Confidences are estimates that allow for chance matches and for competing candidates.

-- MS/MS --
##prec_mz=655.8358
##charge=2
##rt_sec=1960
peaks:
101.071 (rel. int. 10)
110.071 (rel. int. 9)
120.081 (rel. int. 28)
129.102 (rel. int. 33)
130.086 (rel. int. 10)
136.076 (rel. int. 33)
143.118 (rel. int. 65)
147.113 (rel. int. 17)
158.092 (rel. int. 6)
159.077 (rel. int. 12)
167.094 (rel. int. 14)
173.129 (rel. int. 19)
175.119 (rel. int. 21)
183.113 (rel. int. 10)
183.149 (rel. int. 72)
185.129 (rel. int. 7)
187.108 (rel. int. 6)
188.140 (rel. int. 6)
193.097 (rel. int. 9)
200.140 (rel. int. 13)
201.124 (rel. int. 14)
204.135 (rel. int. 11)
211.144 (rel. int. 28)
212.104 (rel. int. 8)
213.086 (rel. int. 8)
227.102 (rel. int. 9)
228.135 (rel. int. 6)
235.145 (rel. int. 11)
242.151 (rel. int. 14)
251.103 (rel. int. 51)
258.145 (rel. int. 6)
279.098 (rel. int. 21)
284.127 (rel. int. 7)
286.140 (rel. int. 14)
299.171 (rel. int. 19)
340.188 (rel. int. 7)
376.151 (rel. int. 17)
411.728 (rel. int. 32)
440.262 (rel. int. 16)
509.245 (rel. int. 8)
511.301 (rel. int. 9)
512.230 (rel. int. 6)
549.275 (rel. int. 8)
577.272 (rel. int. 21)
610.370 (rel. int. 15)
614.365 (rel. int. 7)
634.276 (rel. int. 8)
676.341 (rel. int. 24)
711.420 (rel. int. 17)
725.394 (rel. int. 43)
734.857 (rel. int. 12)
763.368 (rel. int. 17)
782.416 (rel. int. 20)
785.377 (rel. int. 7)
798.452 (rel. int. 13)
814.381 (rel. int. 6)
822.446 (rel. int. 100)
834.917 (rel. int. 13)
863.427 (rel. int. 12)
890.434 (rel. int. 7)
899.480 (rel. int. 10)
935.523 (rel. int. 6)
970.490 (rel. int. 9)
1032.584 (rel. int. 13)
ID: DYPLPDVAH[+57.0215]VK
Reliability: low
Measured neutral mass: 1309.657 Da
Peak annotations:
* 110.071 = H immonium
* 129.102 = y1-H2O
* 130.086 = y1-NH3
* 136.076 = Y immonium
* 147.113 = y1
* 251.103 = a2
* 279.098 = b2
* 286.140 = DVA internal
* 376.151 = b3
* 411.728 = y7^2
* 440.262 = y3
* 511.301 = y4
* 577.272 = PDVAH[+57.0215] internal
* 610.370 = y5
* 676.341 = PDVAH[+57.0215]V internal
* 725.394 = y6
* 822.446 = y7
* 935.523 = y8
* 1032.584 = y9

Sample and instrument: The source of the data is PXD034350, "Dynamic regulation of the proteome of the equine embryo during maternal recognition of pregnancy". The sample is from Equus caballus. Experimental condition: material: embryo (conceptus). Digested with trypsin. MS2 spectra: HCD, acquired on Q Exactive HF.